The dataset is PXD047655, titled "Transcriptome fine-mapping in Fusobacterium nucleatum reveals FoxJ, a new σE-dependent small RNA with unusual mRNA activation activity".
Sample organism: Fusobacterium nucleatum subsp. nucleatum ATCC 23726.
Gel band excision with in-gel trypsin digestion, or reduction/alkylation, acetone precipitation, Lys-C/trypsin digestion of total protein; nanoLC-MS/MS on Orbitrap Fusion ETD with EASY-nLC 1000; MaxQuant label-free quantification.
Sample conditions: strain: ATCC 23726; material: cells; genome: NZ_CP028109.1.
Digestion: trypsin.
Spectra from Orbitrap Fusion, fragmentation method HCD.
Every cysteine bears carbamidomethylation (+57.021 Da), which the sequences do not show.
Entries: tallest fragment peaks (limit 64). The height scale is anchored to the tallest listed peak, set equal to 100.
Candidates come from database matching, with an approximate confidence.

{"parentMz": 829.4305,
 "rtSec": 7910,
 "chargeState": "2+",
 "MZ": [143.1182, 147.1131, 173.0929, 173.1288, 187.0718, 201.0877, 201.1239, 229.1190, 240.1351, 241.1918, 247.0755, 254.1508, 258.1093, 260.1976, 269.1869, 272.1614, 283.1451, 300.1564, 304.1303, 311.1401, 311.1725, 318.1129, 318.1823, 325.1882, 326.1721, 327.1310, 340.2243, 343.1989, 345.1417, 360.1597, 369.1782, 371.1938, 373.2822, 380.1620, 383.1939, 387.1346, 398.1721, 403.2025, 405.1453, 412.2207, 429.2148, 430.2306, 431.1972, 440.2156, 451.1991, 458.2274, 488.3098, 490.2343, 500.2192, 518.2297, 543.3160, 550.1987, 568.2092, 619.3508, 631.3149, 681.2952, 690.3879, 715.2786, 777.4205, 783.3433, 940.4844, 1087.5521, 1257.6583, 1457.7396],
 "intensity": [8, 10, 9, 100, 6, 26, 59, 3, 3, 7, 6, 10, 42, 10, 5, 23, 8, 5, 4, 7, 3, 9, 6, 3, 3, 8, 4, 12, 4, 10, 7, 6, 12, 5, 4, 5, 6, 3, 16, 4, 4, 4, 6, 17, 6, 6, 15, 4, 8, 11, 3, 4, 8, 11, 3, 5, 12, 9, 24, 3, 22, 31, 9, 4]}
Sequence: SIAEGIFYSAMDLIK - very high
Modified residues: none; Chemical formula: C76H120N16O23S; Calculated mass: 1656.8433 Da; Error: +1.9 ppm; Backbone bonds with an ion: 13 of 14; Protein match: Small ribosomal subunit protein uS7 (rpsG, Q8RIM0); Residues: 37-51; Organism: Fusobacterium nucleatum; Measured neutral mass: 1656.846 Da; Order not shown by the fragments: S1-I2
Fragment assignments: y1 (147.11); int(AE-CO) (173.09); a2 (173.13); int(EG) (187.07); int(AE) (201.09); b2 (201.12); int(DL) (229.12); int(MD) (247.08); b3-H2O (254.15); int(AEG) (258.11); y2 (260.20); b3 (272.16); int(FY-CO) (283.15); int(EGI) (300.16); int(FY) (311.14); int(AMD) (318.11); int(GIF) (318.18); int(MDL) (360.16); int(IAEG) (371.19); y3 (373.28); int(FYS-H2O) (380.16); b4-H2O (383.19); int(FYS) (398.17); int(SAMD) (405.15); a5 (430.23); int(AMDL) (431.20); b5-H2O (440.22); b5 (458.23); y4 (488.31); y5 (619.35); y6 (690.39); y7 (777.42); y8 (940.48); y9 (1087.55); y11 (1257.66); y13 (1457.74)